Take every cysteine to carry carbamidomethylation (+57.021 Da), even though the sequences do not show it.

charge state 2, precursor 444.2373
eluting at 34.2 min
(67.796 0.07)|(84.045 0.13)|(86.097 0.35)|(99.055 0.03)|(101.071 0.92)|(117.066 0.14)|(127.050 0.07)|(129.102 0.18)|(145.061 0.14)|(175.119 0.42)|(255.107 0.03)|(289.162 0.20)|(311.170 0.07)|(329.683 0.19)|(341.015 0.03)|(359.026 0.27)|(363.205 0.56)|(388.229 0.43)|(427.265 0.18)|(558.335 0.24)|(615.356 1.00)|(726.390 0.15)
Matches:
- GSQGGIVNR 99%
Theoretical neutral mass: 886.4621 Da
Precursor mass error: -2.3 ppm
Matched intensity: 73%
Bonds covered: 6 of 8
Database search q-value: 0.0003
Observed mass: 886.460 Da
Residues whose order the peaks leave open: G1-S2, G5-I6
Peak annotations:
(67.796 0.07) (unknown)|(84.045 0.13) (imm(Q-NH3))|(86.097 0.35) (imm(L/I))|(99.055 0.03) (unknown)|(101.071 0.92) (imm(Q))|(117.066 0.14) (a2)|(127.050 0.07) (b2-H2O)|(129.102 0.18) (unknown)|(145.061 0.14) (b2)|(175.119 0.42) (y1)|(255.107 0.03) (b3-H2O)|(289.162 0.20) (y2)|(311.170 0.07) (unknown)|(329.683 0.19) (unknown)|(341.015 0.03) (unknown)|(359.026 0.27) (unknown)|(363.205 0.56) (unknown)|(388.229 0.43) (y3)|(427.265 0.18) (unknown)|(558.335 0.24) (y5)|(615.356 1.00) (y6)|(726.390 0.15) (y7-NH3)

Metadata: Derived from Pseudomonas putida KT2440. Sample conditions: strain: PaW85 (KT2440 isogenic); material: whole cells; genotype: rluA deletion; medium: M9 glucose + casamino acids; time: mid-log phase. Protein digestion was performed with trypsin. Measured on LTQ Orbitrap XL.